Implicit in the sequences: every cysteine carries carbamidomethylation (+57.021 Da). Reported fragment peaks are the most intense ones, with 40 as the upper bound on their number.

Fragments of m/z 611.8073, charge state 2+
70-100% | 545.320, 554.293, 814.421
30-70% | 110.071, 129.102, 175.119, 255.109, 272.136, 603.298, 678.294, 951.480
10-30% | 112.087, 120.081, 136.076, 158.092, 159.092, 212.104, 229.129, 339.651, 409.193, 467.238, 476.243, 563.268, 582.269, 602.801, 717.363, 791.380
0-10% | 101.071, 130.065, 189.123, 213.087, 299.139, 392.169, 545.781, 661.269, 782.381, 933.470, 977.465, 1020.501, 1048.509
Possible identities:
* DRHPGDLWAR | near certain, 99%
Monoisotopic mass: 1221.6003 Da
Measured neutral mass: 1221.600 Da
Residues whose order the peaks leave open: none
Peak labels:
y7	814.42
y9++	554.29
y4	545.32
b6	678.29
y1	175.12
b2-NH3	255.11
y8	951.48
imm(H)	110.07
b2	272.14
p-NH3++	603.30
imm(W)	159.09
y8-H2O++	467.24
b6++	339.65
b7	791.38
y6	717.36
b5	563.27
p-H2O++	602.80
b3	409.19
y8++	476.24
y2-NH3	229.13
imm(R-NH3)	112.09
y1-NH3	158.09
b3-NH3	392.17
y9-NH3++	545.78
b6-NH3	661.27
y8-H2O	933.47
b8	977.47

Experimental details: Conditions of this sample: run type: standard. Peptide fragmentation: HCD. These are synthetic peptides, not a digest.